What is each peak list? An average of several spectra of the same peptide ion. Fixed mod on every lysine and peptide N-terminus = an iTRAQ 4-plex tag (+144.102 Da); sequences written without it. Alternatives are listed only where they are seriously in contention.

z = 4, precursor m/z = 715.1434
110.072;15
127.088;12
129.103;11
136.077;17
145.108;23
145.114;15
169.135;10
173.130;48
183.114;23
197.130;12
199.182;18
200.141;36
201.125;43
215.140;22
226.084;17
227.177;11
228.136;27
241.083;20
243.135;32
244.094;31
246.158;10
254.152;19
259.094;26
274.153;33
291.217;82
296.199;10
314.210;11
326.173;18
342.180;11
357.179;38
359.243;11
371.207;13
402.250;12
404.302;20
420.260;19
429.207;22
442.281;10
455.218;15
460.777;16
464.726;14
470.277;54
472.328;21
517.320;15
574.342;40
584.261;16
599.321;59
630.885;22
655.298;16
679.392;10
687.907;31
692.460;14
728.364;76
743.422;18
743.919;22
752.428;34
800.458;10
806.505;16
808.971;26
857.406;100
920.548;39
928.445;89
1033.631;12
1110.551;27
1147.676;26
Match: EPVEEEAISIIENININNKEK, 99%
Mods: only the fixed ones; Bonds covered: 18 of 20
Ion assignments:
110.072;15 (n/a)
127.088;12 (n/a)
129.103;11 (n/a)
136.077;17 (n/a)
145.108;23 (tag ion)
145.114;15 (n/a)
169.135;10 (internal PV-CO)
173.130;48 (internal IS-CO)
183.114;23 (internal IS-H2O)
197.130;12 (internal PV)
199.182;18 (internal II-CO)
200.141;36 (internal NI-CO)
201.125;43 (internal IS)
215.140;22 (internal IE-CO)
226.084;17 (internal EN-H2O)
227.177;11 (internal II)
228.136;27 (internal NI)
241.083;20 (internal EE-H2O)
243.135;32 (internal IE)
244.094;31 (internal EN)
246.158;10 (a1)
254.152;19 (n/a)
259.094;26 (internal EE)
274.153;33 (b1)
291.217;82 (y1)
296.199;10 (internal ISI-H2O)
314.210;11 (internal ISI)
326.173;18 (internal PVE)
342.180;11 (internal NIN)
357.179;38 (internal IEN)
359.243;11 (n/a)
371.207;13 (b2)
402.250;12 (y2-H2O)
404.302;20 (n/a)
420.260;19 (y2)
429.207;22 (n/a)
442.281;10 (a3)
455.218;15 (internal PVEE)
460.777;16 (y5^2+)
464.726;14 (n/a)
470.277;54 (b3)
472.328;21 (n/a)
517.320;15 (y6^2+)
574.342;40 (y7^2+)
584.261;16 (internal PVEEE)
599.321;59 (b4)
630.885;22 (y8^2+)
655.298;16 (internal PVEEEA)
679.392;10 (y9-NH3^2+)
687.907;31 (y9^2+)
692.460;14 (y3)
728.364;76 (b5)
743.422;18 (y10-H2O^2+)
743.919;22 (y10-NH3^2+)
752.428;34 (y10^2+)
800.458;10 (y11-NH3^2+)
806.505;16 (y4)
808.971;26 (y11^2+)
857.406;100 (b6)
920.548;39 (y5)
928.445;89 (b7)
1033.631;12 (y6)
1110.551;27 (b9-H2O)
1147.676;26 (y7)

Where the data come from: The specimen is from Plasmodium falciparum. Fragmentation mode: HCD.